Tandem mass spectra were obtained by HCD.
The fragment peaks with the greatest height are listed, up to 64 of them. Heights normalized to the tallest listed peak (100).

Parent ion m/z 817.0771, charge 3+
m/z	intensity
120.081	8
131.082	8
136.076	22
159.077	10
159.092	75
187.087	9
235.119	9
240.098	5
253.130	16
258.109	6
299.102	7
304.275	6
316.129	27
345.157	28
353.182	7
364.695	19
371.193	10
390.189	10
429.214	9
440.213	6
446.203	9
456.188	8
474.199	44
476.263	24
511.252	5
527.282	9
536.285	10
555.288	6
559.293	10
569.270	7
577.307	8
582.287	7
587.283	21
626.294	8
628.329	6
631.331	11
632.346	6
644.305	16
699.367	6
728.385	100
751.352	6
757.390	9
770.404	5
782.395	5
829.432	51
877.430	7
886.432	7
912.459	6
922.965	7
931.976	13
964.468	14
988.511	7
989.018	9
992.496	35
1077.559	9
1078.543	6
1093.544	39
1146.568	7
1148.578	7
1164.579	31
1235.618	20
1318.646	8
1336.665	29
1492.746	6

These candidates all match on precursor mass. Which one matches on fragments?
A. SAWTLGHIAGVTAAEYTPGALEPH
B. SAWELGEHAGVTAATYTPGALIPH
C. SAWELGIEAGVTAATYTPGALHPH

SAWELGIEAGVTAATYTPGALHPH, listed as C. Matches among the b and y ions: 5 for A, 10 for B and 22 for C.

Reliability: 0.99
Matched peaks:
131.082 a2
136.076 imm(Y)
159.077 b2
159.092 imm(W)
235.119 y2-H2O
240.098 internal EAG-H2O
253.130 y2
258.109 internal EAG
316.129 internal WE
345.157 b3
364.695 y7²⁺
371.193 internal GIEA
390.189 y3
429.214 internal WEL
446.203 a4
456.188 b4-H2O
474.199 b4
476.263 internal PGALH
569.270 b5-H2O
587.283 b5
626.294 b6-H2O
631.331 y6
644.305 b6
728.385 y7
757.390 b7
782.395 y16²⁺
829.432 y8
886.432 b8
922.965 y19-H2O²⁺
931.976 y19²⁺
988.511 y20²⁺
989.018 y20²⁺ 13C
992.496 y9
1093.544 y10
1146.568 y11-H2O
1164.579 y11
1235.618 y12
1318.646 y13-H2O
1336.665 y13
1492.746 y15